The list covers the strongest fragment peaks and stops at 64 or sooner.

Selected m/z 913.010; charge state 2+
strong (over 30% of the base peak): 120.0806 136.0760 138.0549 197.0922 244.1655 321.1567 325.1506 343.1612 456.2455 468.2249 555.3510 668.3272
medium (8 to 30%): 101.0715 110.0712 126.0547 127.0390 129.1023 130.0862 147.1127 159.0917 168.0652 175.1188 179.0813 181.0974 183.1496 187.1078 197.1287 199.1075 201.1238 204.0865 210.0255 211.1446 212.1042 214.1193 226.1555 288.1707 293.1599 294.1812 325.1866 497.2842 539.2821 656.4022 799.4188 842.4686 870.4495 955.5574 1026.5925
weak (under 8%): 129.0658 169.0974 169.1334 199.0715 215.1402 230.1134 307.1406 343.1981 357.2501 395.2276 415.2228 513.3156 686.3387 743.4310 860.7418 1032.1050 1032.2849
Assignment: [Acetyl]-ATQITELALWTPTLPK
Certainty: secure
Chemical formula: C85H137N19O25
Share of listed intensity explained: 61%
Bonds covered: 11 of 15
Precursor neutral mass: 1824.005 Da
Matched peaks: {"imm(Q)": 101.07, "y1-H2O": 129.10, "y1-NH3": 130.09, "y1": 147.11, "imm(W)": 159.09, "int TP-H2O": 181.10, "int LP-CO": 183.15, "a2": 187.11, "b2-H2O": 197.09, "int IT-H2O": 197.13, "int TP": 199.11, "int LP": 211.14, "int TQ-H2O": 212.10, "int IT": 215.14, "y2-H2O": 226.16, "int TQ": 230.11, "y2": 244.17, "b3-H2O": 325.15, "int TQI-H2O": 325.19, "b3": 343.16, "int TQI": 343.20, "y3": 357.25, "b4": 456.25, "b5-H2O": 539.28, "y5": 555.35, "y6": 656.40, "b6-H2O": 668.33, "b6": 686.34, "b7": 799.42, "y7": 842.47, "b8": 870.45, "y8": 955.56, "y9": 1026.59}

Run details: Sample from Homo sapiens. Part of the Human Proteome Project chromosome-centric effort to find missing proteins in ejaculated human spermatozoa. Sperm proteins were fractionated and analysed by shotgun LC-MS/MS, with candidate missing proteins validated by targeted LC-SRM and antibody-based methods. The sample: material: ejaculated spermatozoa. Proteins were cut into peptides with trypsin. Fragmentation method: HCD.